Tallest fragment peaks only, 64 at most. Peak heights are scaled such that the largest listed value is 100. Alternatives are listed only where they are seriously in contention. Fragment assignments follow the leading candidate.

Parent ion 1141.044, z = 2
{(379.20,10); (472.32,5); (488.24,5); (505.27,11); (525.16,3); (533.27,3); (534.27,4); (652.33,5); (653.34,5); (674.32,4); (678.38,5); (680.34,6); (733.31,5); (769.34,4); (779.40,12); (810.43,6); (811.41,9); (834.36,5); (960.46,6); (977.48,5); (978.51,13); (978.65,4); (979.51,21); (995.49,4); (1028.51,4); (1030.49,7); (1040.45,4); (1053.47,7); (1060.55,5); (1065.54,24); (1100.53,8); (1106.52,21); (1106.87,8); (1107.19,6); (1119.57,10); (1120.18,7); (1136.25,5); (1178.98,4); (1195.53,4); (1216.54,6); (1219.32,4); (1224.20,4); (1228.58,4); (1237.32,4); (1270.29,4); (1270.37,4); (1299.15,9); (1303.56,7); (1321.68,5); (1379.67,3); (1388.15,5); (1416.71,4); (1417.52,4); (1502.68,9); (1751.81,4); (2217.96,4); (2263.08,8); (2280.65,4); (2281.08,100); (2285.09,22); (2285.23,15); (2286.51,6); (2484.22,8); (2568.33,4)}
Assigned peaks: y3 +GFR 379.20 | y7 810.43 | y9 +PA 978.51 | y10 +S 1065.54 | y13 +C[Carbamidomethyl]NY 1502.68 | y18++ 995.49 | b6 533.27 | b7 +F 680.34 | b8 +V 779.40 | b10 +C[Carbamidomethyl]N 1053.47 | b11 +Y 1216.54 | b12 +S 1303.56 | y19-NH3++ 1030.49 | a6 505.27 | precursor 2281.08
Top candidate: GFSAGLFVC[Carbamidomethyl]NYSPAGNFIGFR, 90%
Modifications: carbamidomethylation on C9
Molecular formula: C106H149N27O28S
Monoisotopic mass: 2280.0786 Da
Matched intensity: 42%
Bonds covered: 9 of 20
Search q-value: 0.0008
Species: Mus musculus
Observed mass: 2280.073 Da

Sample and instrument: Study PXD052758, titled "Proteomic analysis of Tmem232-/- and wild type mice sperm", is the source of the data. Sample from Mus musculus. Experimental condition: material: sperm from caudal epididymis; time: 8 weeks old; multiplexed genotypes: Tmem232 knockout and wild type. Digested with trypsin. Which instrument? timsTOF Pro. Fragment m/z values are singly charged equivalents where a charge could be assigned, and as recorded otherwise.